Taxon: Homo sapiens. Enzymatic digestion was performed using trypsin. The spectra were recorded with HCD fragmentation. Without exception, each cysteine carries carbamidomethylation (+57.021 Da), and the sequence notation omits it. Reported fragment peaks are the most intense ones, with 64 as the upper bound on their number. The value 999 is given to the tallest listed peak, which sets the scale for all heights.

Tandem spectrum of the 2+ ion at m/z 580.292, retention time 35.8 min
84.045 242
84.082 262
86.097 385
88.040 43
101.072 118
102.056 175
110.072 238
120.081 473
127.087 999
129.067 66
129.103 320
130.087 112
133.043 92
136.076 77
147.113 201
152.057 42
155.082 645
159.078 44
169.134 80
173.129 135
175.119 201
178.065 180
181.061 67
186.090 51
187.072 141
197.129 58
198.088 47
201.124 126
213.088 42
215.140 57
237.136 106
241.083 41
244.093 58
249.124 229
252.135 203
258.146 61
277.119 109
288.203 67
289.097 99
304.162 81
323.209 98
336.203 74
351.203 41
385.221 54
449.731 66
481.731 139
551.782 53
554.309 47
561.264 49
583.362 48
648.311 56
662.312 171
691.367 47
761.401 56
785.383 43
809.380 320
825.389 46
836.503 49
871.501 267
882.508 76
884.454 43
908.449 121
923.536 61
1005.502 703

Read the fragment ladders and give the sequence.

Converting the precursor at m/z 580.292 (2+) to neutral mass gives 1158.569 Da.

Here is the y series, read from the C-terminus and starting from water plus a proton (19.018):
y1 175.119: +156.101 = R
y2 304.162: +129.043 = E
y4 561.264: +257.102 = maybe A + W, or C(+57.02) + P, or E + Q; order not shown
y5 662.312: +101.048 = T
y6 809.380: +147.068 = F
y7 908.449: +99.069 = V
y8 1005.502: +97.053 = P
From the last y ion to the intact peptide (MH+): 154.07 = maybe G + P; order not shown

b series, read from the N-terminus, starting from a proton (1.007):
b2 155.082: +154.075 = maybe G + P; order not shown
b3 252.135: +97.053 = P
b4 351.203: +99.068 = V

Combined: [gap 154.075]PVFT[gap 257.102]ER. These steps give only the mass of each gap.

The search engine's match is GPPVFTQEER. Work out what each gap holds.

GP accounts for the 154.075 gap (calc. 154.074).
QE accounts for the 257.102 gap (calc. 257.101).
Total: 1158.567 Da calculated, 1158.569 Da from the precursor.

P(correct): 0.99
Fragment annotation: 127.087 [a2] | 1005.502 [y8] | 155.082 [b2] | 120.081 [Imm-F] | 809.380 [y6] | 84.045 [Imm-E-H2O] | 249.124 [FT internal] | 252.135 [b3] | 175.119 [y1] | 102.056 [Imm-E] | 662.312 [y5] | 908.449 [y7] | 101.072 [Imm-Q] | 323.209 [a4] | 304.162 [y2] | 169.134 [PV-CO internal] | 197.129 [PV internal] | 551.782 [y9++] | 561.264 [y4] | 351.203 [b4]